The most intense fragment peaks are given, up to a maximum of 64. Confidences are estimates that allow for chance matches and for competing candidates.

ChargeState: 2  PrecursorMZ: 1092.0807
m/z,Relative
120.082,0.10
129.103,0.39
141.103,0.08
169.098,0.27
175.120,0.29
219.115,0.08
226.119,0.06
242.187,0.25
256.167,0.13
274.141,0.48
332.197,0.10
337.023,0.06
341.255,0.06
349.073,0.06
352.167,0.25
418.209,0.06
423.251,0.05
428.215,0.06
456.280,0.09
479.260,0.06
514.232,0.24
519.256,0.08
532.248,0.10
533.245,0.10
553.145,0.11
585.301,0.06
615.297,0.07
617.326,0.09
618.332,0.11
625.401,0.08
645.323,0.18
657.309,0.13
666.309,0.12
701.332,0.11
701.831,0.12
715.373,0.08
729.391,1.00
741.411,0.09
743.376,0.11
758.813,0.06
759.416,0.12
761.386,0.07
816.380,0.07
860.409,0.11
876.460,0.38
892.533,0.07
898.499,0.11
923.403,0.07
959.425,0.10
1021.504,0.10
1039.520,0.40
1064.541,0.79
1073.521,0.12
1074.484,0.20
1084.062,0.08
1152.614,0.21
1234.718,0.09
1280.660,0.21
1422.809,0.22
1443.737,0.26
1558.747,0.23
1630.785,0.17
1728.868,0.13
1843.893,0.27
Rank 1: IKVNGIDYQLYFPITQDR (confidence 98%)
Modifications: none | Calculated monoisotopic mass: 2182.1423 Da | Precursor mass error: +2.1 ppm | Bonds covered: 13 of 17 | Residues whose order the peaks leave open: I1-K2, G5-I6, P13-I14, Q16-D17
Annotation: 729.391 -> y6, 1039.520 -> y8, 876.460 -> y7, 175.120 -> y1, 1443.737 -> y11, 242.187 -> b2, 1558.747 -> y12, 1280.660 -> y10, 1152.614 -> y9, 1728.868 -> y14, 120.082 -> immonium F, 1021.504 -> y8-H2O, 625.401 -> b6, 519.256 -> y4, 341.255 -> b3, 418.209 -> y3

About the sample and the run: Species: Homo sapiens. The protease here was trypsin. How were the ions fragmented? By HCD.